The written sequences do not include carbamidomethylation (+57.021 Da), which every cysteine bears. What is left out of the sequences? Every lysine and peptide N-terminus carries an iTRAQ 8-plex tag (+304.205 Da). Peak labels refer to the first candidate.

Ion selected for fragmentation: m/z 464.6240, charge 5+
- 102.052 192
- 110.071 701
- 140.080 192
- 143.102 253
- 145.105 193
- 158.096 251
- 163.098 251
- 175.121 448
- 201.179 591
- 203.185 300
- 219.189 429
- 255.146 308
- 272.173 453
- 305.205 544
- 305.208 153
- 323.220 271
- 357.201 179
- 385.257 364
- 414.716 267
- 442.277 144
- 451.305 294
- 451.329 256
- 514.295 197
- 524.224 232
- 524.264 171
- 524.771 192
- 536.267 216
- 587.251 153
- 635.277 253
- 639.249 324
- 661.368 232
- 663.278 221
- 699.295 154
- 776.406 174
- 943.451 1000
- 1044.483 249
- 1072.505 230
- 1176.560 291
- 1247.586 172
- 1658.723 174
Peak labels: [(943.451, "b(5)"), (110.071, "Imm-H"), (272.173, "y(2)"), (175.121, "y(1)"), (385.257, "y(3)"), (255.146, "y(2)-NH3"), (1176.560, "y(9)"), (414.716, "b(4)²⁺"), (158.096, "y(1)-NH3"), (661.368, "y(5)"), (1072.505, "b(6)"), (514.295, "y(4)"), (102.052, "Imm-E"), (524.771, "y(8)²⁺ iso1"), (357.201, "b(3)²⁺"), (776.406, "y(6)"), (1658.723, "b(11)"), (1247.586, "y(10)"), (524.264, "y(8)²⁺"), (305.208, "intact tag"), (442.277, "b(1)")]
Suggested sequence: HRDDDEAEDRDFELPR
Match confidence: secure
Monoisotopic mass: 2318.0830 Da
Intensity explained: 54%
From protein: Peptidase C14 caspase domain-containing protein (Ahy_B01g056446, A0A445AYU9)
Taxon: Arachis hypogaea
Order not fixed by the main ion series: R2-D3, D9-R10

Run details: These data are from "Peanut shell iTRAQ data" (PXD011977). Sample species: Arachis hypogaea. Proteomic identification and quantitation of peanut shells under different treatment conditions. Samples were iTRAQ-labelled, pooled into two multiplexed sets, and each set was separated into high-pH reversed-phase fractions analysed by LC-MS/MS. Digestion was done with trypsin. These spectra were measured on TripleTOF 5600.